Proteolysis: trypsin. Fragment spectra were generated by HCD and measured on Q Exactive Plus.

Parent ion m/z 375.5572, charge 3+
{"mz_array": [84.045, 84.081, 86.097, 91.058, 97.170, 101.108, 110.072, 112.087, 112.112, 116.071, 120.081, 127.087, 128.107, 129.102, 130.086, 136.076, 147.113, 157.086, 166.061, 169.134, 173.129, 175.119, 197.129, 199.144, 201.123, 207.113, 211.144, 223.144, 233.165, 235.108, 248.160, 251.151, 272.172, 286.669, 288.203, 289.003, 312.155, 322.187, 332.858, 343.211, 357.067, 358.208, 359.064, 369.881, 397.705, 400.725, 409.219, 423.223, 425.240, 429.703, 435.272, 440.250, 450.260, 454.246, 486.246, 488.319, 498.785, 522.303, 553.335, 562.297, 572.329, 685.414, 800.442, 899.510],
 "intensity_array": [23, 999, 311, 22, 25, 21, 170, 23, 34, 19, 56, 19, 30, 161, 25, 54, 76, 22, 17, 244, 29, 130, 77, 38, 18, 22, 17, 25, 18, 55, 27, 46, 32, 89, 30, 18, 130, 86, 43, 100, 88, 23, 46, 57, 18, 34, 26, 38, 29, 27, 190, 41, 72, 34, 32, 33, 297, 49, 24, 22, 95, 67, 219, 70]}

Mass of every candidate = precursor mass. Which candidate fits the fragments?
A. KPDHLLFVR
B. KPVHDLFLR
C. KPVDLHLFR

The answer is C. Matched b and y ions stand at 4 for A, 8 for B and 14 for C.

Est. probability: 99%
Fragment ions: imm(K-NH3) (84.081), imm(L/I) (86.097), a1 (101.108), imm(H) (110.072), imm(R-NH3) (112.087), imm(F) (120.081), int. PV-CO (169.134), y1 (175.119), int. PV (197.129), int. LH (251.151), y4(2+) (286.669), int. PVD (312.155), y2 (322.187), y8(3+) (332.858), y5(2+) (343.211), parent-NH3(3+) (369.881), y6(2+) (400.725), b4-NH3 (423.223), int. PVDL (425.240), y3 (435.272), b4 (440.250), y7(2+) (450.260), y8(2+) (498.785), b5 (553.335), int. PVDLH (562.297), y4 (572.329), y5 (685.414), y6 (800.442), y7 (899.510)